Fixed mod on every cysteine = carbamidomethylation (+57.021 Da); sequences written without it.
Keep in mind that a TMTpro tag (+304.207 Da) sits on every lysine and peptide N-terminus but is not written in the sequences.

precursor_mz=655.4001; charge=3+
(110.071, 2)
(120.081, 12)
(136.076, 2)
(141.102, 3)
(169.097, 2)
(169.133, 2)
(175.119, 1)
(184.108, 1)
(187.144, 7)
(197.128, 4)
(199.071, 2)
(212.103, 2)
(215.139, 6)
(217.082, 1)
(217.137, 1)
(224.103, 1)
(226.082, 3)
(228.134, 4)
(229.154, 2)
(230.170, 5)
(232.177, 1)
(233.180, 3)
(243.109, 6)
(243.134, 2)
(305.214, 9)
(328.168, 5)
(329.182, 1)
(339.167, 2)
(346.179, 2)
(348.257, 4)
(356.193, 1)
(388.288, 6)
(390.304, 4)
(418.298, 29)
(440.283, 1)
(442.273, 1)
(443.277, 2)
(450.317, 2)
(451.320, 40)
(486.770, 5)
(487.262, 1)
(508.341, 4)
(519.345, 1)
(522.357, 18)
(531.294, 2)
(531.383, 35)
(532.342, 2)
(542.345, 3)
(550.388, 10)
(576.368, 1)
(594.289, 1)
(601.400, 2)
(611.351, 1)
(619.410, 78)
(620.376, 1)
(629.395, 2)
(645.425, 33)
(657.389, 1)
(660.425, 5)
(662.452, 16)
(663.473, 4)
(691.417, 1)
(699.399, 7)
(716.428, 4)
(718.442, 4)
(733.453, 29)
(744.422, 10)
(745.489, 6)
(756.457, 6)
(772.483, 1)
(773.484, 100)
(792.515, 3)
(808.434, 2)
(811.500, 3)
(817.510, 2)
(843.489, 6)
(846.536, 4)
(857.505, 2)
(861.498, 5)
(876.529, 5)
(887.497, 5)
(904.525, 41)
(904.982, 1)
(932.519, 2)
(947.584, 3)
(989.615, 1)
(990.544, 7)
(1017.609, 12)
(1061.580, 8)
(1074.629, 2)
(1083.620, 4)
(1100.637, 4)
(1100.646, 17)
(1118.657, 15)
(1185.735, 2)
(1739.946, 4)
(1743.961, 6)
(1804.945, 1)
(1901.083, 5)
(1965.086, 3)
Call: LINQMLTINPAK
Estimated confidence: secure
PTMs: only the fixed ones | Calculated monoisotopic mass: 1963.1785 Da | Matched intensity: 71% | Backbone bonds with an ion: 11 of 11
Assigned peaks: 141.102 = internal PA-CO, 169.097 = internal PA, 184.108 = internal NP-CO, 187.144 = internal LT-CO, 197.128 = internal LT-H2O, 212.103 = internal NP, 215.139 = internal LT, 228.134 = internal IN, 243.109 = internal NQ, 305.214 = whole tag, 328.168 = internal MLT-H2O, 329.182 = internal TIN, 346.179 = internal MLT, 356.193 = internal INQ, 390.304 = a(1), 418.298 = b(1), 451.320 = y(1), 522.357 = y(2), 531.383 = b(2), 601.400 = y(3)-H2O, 619.410 = y(3), 645.425 = b(3), 716.428 = y(4)-NH3, 733.453 = y(4), 745.489 = a(4), 756.457 = b(4)-NH3, 773.484 = b(4), 846.536 = y(5), 876.529 = a(5), 887.497 = b(5)-NH3, 904.525 = b(5), 947.584 = y(6), 989.615 = a(6), 1017.609 = b(6), 1100.646 = b(7)-H2O, 1118.657 = b(7)

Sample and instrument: Source species: Rattus norvegicus. Sample details: material: hippocampus; time: aged (70 weeks old at start); tmt mix: ethanol gavage and water gavage rats; fraction: 2. The proteins underwent trypsin digestion. Data acquired on Q Exactive HF.